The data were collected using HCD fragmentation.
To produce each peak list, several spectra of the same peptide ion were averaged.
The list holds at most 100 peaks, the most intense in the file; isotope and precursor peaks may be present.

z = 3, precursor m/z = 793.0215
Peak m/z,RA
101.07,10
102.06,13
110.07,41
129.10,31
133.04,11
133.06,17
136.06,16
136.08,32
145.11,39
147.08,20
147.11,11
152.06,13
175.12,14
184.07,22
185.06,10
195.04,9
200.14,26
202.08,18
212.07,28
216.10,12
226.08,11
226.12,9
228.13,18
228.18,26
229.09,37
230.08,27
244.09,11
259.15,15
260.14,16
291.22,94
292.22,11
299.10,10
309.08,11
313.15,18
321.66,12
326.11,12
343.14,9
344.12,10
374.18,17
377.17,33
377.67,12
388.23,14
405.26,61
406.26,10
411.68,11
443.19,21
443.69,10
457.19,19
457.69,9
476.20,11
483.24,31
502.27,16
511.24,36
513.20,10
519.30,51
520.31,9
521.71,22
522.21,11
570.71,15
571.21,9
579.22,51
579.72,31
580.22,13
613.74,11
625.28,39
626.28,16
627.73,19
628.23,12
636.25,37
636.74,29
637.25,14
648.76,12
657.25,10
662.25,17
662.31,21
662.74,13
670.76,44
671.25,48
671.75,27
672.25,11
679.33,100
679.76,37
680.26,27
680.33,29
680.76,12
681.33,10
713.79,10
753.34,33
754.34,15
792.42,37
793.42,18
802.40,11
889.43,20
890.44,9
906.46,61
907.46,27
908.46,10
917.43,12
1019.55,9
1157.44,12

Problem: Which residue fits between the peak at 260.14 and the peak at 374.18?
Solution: Observed difference: 114.04. Matching residue: asparagine (N). Residue mass: 114.04.

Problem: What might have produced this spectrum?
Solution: [+144.1021]-DNHNQC[+57.0215]EDNSINIC[+57.0215]NNK[+144.1021]
Probability: 99%
Alternative assignments: -

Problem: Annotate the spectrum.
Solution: 101.07 = Imm-Q, 102.06 = Imm-E, 110.07 = Imm-H, 133.04 = Imm-C(cam), 145.11 = intact tag, 184.07 = internal NS-H2O, 200.14 = internal IN-CO, 202.08 = internal NS, 228.13 = internal IN, 229.09 = internal NN, 230.08 = internal DN, 260.14 = b1, 291.22 = y1, 292.22 = y1 isotope, 313.15 = b4 2+, 374.18 = b2, 377.17 = b5 2+, 377.67 = b5 2+ isotope, 388.23 = y2-NH3, 405.26 = y2, 406.26 = y2 isotope, 457.19 = b6 2+, 457.69 = b6 2+ isotope, 483.24 = a3, 502.27 = y3-NH3, 511.24 = b3, 513.20 = b7-NH3 2+, 519.30 = y3, 520.31 = y3 isotope, 521.71 = b7 2+, 522.21 = b7 2+ isotope, 570.71 = b8-NH3 2+, 571.21 = b8-NH3 2+ isotope, 579.22 = b8 2+, 579.72 = b8 2+ isotope, 580.22 = b8 2+ 2nd isotope, 625.28 = b4, 626.28 = b4 isotope, 627.73 = b9-NH3 2+, 628.23 = b9-NH3 2+ isotope, 636.25 = b9 2+, 636.74 = b9 2+ isotope, 637.25 = b9 2+ 2nd isotope, 662.31 = y4-NH3, 670.76 = b10-H2O 2+, 671.25 = b10-NH3 2+, 671.75 = b10-NH3 2+ isotope, 672.25 = b10-NH3 2+ 2nd isotope, 679.33 = y4, 679.76 = b10 2+, 680.26 = b10 2+ isotope, 680.33 = y4 isotope, 680.76 = b10 2+ 2nd isotope, 681.33 = y4 2nd isotope, 753.34 = b5, 754.34 = b5 isotope, 889.43 = y6-NH3, 890.44 = y6-NH3 isotope, 906.46 = y6, 907.46 = y6 isotope, 908.46 = y6 2nd isotope, 1019.55 = y7, 1157.44 = b8